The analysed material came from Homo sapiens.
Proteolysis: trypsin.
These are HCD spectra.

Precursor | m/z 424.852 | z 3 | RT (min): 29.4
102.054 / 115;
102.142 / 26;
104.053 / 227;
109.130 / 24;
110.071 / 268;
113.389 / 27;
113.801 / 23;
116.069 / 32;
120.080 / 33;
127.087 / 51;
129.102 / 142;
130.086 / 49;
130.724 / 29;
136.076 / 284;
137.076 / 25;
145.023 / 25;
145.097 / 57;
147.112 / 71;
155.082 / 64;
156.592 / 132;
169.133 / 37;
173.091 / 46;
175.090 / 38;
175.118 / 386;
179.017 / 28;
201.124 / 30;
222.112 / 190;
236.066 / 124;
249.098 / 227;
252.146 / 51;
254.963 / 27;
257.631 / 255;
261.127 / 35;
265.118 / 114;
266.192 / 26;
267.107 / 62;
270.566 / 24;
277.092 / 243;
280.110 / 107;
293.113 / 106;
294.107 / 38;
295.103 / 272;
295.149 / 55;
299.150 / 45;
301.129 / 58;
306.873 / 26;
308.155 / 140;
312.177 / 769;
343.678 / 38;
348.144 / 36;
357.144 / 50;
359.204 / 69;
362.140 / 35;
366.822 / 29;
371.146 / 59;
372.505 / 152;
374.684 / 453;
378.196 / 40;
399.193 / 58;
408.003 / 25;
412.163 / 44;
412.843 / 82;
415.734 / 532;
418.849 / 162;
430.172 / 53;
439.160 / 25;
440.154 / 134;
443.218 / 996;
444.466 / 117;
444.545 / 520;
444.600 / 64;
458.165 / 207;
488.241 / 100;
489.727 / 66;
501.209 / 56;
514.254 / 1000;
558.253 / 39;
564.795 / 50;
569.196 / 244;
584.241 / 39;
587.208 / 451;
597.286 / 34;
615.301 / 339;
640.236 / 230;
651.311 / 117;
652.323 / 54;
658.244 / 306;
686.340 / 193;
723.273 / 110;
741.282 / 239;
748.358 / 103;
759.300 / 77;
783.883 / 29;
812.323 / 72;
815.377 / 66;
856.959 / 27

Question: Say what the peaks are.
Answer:
| m/z | ion |
|---|---|
| 514.254 | y4+ |
| 443.218 | y3+ |
| 312.177 | y2+ |
| 587.208 | b4+ |
| 175.118 | y1+ |
| 615.301 | y5+ |
| 658.244 | b5+ |
| 136.076 | Y immonium |
| 295.103 | b2+ |
| 110.071 | H immonium |
| 257.631 | y4++ |
| 569.196 | b4-H2O+ |
| 277.092 | b2-H2O+ |
| 741.282 | b6-H2O+ |
| 640.236 | b5-H2O+ |
| 104.053 | M immonium |
| 458.165 | b3+ |
| 686.340 | y6+ |
| 222.112 | y3++ |
| 418.849 | parent-H2O+++ |
| 372.505 | y9+++ |
| 308.155 | y5++ |
| 440.154 | b3-H2O+ |
| 156.592 | y2++ |
| 102.054 | E immonium |
| 265.118 | int YE-CO |
| 293.113 | int YE |
| 759.300 | b6+ |
| 812.323 | b7-H2O+ |
| 815.377 | y7+ |
| 489.727 | y8++ |
| 155.082 | int AT-H2O |
| 267.107 | a2+ |
| 371.146 | b6-H2O++ |
| 399.193 | y7-H2O++ |
| 301.129 | int HY |
| 145.097 | int AT-CO |
| 501.209 | int HYEA |
| 295.149 | y2-NH3+ |
| 430.172 | a3+ |
| 173.091 | int AT |
| 299.150 | y5-H2O++ |
| 558.253 | y9++ |
| 294.107 | b4++ |
| 597.286 | y5-H2O+ |

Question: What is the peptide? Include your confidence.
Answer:
1. [+42.0106]-DHYEATAMHR (0.99)